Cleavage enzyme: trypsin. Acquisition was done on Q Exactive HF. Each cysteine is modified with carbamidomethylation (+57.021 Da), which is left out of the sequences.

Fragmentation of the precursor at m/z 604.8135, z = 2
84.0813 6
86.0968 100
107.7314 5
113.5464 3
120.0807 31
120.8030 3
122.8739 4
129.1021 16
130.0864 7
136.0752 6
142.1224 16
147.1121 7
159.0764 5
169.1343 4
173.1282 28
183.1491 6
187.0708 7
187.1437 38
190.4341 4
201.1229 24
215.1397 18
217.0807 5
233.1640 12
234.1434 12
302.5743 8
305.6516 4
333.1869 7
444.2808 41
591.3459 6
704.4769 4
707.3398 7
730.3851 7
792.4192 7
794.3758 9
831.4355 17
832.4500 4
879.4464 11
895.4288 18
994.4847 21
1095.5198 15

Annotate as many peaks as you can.
84.0813: imm K-NH3
86.0968: imm L/I
120.0807: imm F
129.1021: y1-H2O
130.0864: y1-NH3
147.1121: y1
173.1282: int. IS-CO
187.1437: a2
201.1229: int. IS
215.1397: b2
217.0807: int. TD
234.1434: y2
444.2808: y4
591.3459: y5
792.4192: y7
879.4464: y8
994.4847: y9
1095.5198: y10

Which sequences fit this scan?
ITDSSNFPISK (confident)

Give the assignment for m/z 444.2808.
That's y4 at m/z 444.2808, in other words the last 4 residues (PISK), charge 1+.

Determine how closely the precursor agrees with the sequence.
Calc. m/z 604.8115, error +3.3 ppm.